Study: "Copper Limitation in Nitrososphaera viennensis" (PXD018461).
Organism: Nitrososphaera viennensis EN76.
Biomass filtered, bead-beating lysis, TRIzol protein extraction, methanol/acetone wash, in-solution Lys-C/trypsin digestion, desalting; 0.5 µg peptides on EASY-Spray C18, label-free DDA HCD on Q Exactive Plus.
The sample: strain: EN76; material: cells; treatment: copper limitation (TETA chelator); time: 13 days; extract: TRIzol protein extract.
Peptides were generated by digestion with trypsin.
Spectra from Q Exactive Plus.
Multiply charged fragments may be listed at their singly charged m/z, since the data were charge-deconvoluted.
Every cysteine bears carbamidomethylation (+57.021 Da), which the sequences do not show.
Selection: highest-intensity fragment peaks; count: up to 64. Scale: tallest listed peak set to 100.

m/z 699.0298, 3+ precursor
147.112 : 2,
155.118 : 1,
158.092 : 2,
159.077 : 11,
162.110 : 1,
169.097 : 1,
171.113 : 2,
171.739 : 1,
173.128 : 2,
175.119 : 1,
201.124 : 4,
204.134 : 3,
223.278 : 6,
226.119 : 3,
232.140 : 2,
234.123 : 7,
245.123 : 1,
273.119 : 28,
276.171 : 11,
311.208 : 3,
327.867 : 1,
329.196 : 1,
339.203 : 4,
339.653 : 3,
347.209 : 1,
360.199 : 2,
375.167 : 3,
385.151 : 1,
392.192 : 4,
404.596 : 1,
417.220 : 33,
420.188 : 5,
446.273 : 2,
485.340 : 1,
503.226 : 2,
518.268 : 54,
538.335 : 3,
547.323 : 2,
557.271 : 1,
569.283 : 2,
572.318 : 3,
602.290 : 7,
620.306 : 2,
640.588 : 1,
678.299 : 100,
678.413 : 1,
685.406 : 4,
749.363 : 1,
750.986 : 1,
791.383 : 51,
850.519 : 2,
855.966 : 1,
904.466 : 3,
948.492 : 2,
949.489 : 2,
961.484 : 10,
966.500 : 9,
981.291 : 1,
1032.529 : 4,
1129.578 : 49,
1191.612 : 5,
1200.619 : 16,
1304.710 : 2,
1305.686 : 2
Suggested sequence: TGNFTVFKAPAGIICTGGAGR
Estimated probability: 99%
Theoretical neutral mass: 2094.0680 Da
Share of listed intensity explained: 89%
Backbone bonds with an ion: 16 of 20
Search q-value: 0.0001
From protein: succinate dehydrogenase (sdhA, A0A060HMQ1)
Location: 180-200
Organism: Nitrososphaera viennensis
Order not shown by the fragments: T1-G2, T5-V6, F7-K8, G18-A19
Annotation: [(175.12, "y1 +R"), (232.14, "y2 +G"), (360.20, "y4 +GA"), (417.22, "y5 +G"), (518.27, "y6 +T"), (678.30, "y7 +C"), (339.65, "y7++"), (791.38, "y8 +I"), (904.47, "y9 +I"), (961.48, "y10 +G"), (1032.53, "y11 +A"), (1129.58, "y12 +P"), (1200.62, "y13 +A"), (159.08, "b2 +TG"), (273.12, "b3 +N"), (420.19, "b4 +F"), (620.31, "b6 +TV"), (966.50, "b9 +FKA"), (1191.61, "b12 +PAG"), (1304.71, "b13 +I"), (158.09, "y1-NH3"), (503.23, "b5-H2O"), (602.29, "b6-H2O"), (749.36, "b7-H2O"), (948.49, "b9-H2O"), (245.12, "a3"), (392.19, "a4"), (169.10, "AP internal"), (171.11, "GI internal"), (173.13, "TV-CO internal"), (201.12, "TV internal"), (226.12, "PAG internal"), (276.17, "FK internal"), (339.20, "PAGI internal"), (347.21, "FKA internal"), (375.17, "ICT internal"), (446.27, "VFKA internal"), (949.49, "b9-H2O 13C")]